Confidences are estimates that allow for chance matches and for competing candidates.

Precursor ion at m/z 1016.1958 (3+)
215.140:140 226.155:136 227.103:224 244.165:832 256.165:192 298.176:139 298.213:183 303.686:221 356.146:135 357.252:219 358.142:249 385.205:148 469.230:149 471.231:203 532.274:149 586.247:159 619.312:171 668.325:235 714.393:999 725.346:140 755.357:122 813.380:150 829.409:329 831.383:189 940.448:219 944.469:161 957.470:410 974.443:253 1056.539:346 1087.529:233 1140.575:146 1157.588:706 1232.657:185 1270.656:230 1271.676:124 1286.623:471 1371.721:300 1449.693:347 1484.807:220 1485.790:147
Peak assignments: 244.17 y2 +PK, 357.25 y3 +L, 714.39 y6 +PEM, 829.41 y7 +D, 957.47 y8 +Q, 1056.54 y9 +V, 1157.59 y10 +T, 1270.66 y11 +L, 1371.72 y12 +T, 1484.81 y13 +L, 256.17 b3 +LAA, 385.21 b4 +E, 532.27 b5 +F, 619.31 b6 +S, 974.44 b9 +PEE, 1087.53 b10 +L, 1286.62 b12 +AQ, 1449.69 b13 +Y, 226.16 y2-H2O, 940.45 y8-NH3, 1140.58 b11-H2O, 215.14 LT internal, 227.10 PE internal, 356.15 PEE internal, 358.14 PEM internal, 469.23 PEEL internal, 668.33 PEELAQ internal
Top candidate: LAAEFSPEELAQYILTLTVQDPEMLPK
Certainty: 0.99
Close rivals: none in contention
Elemental formula: C139H220N30O44S
Theoretical neutral mass: 3045.5620 Da
Matched intensity: 79%
Protein: DEAD-box ATP-dependent RNA helicase CshA (cshA, A0AAX1K0W5)
Species: Streptococcus mutans
Neutral mass: 3045.566 Da

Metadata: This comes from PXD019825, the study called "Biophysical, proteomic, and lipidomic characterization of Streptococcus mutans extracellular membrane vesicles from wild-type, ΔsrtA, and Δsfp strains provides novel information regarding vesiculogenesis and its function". The sample was obtained from Streptococcus mutans serotype C. Enzyme: trypsin. MS/MS acquired on Q Exactive HF.